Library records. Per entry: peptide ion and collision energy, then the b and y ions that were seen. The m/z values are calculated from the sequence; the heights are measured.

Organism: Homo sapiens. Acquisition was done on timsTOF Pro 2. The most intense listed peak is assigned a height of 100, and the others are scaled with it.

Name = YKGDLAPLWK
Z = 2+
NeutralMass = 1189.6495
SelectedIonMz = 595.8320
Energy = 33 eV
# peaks
m/z 333.192 I 21 = y2
m/z 464.214 I 11 = b4
m/z 543.329 I 100 = y4
m/z 577.298 I 9 = b5
m/z 614.366 I 30 = y5
m/z 727.450 I 32 = y6
m/z 842.477 I 63 = y7
m/z 899.499 I 21 = y8
//

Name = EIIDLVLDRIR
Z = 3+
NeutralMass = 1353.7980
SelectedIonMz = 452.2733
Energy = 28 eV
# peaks
m/z 222.656 I 42 = y3^2
m/z 280.169 I 36 = y4^2
m/z 288.203 I 17 = y2
m/z 336.711 I 48 = y5^2
m/z 386.245 I 28 = y6^2
m/z 442.787 I 41 = y7^2
m/z 444.304 I 24 = y3
m/z 500.301 I 100 = y8^2
m/z 556.843 I 74 = y9^2
m/z 672.415 I 28 = y5
m/z 771.484 I 20 = y6
m/z 884.568 I 33 = y7
m/z 999.595 I 7 = y8
//

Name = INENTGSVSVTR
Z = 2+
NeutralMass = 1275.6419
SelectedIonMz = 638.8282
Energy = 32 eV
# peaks
m/z 462.267 I 62 = y4
m/z 561.336 I 97 = y5
m/z 648.367 I 54 = y6
m/z 705.389 I 16 = y7
m/z 806.437 I 77 = y8
m/z 920.480 I 100 = y9
m/z 1049.522 I 41 = y10
//

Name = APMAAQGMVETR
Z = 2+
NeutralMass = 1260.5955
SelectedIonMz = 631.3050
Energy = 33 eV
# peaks
m/z 276.167 I 73 = y2
m/z 300.138 I 86 = b3
m/z 371.175 I 58 = b4
m/z 405.209 I 52 = y3
m/z 442.212 I 25 = b5
m/z 504.278 I 29 = y4
m/z 570.270 I 44 = b6
m/z 692.340 I 100 = y6
m/z 820.398 I 65 = y7
m/z 857.401 I 12 = b9
m/z 891.435 I 57 = y8
m/z 962.472 I 36 = y9
m/z 1093.513 I 54 = y10
m/z 1190.566 I 58 = y11
//

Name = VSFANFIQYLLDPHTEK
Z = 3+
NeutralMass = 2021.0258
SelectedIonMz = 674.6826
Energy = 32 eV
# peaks
m/z 306.161 I 68 = y5^2
m/z 377.203 I 17 = y3
m/z 476.759 I 47 = y8^2
m/z 514.262 I 45 = y4
m/z 519.256 I 91 = b5
m/z 558.290 I 15 = y9^2
m/z 611.315 I 100 = y5
m/z 622.320 I 18 = y10^2
m/z 666.325 I 39 = b6
m/z 726.342 I 15 = y6
m/z 752.396 I 45 = y12^2
m/z 779.409 I 39 = b7
m/z 839.426 I 71 = y7
m/z 918.470 I 33 = y15^2
m/z 952.510 I 76 = y8
m/z 1070.531 I 15 = b9
m/z 1115.573 I 18 = y9
m/z 1183.615 I 41 = b10
m/z 1243.632 I 15 = y10
m/z 1356.716 I 17 = y11
//

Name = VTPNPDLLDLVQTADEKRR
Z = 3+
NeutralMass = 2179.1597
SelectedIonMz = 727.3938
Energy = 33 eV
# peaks
m/z 459.315 I 85 = y3
m/z 551.802 I 66 = y9^2
m/z 588.358 I 36 = y4
m/z 608.344 I 98 = y10^2
m/z 665.857 I 16 = y11^2
m/z 722.399 I 39 = y12^2
m/z 778.941 I 52 = y13^2
m/z 836.455 I 36 = y14^2
m/z 875.469 I 74 = y7
m/z 884.981 I 100 = y15^2
m/z 942.003 I 69 = y16^2
m/z 990.529 I 84 = y17^2
m/z 1003.528 I 97 = y8
m/z 1003.531 I 79 = b18^2
m/z 1041.053 I 92 = y18^2
//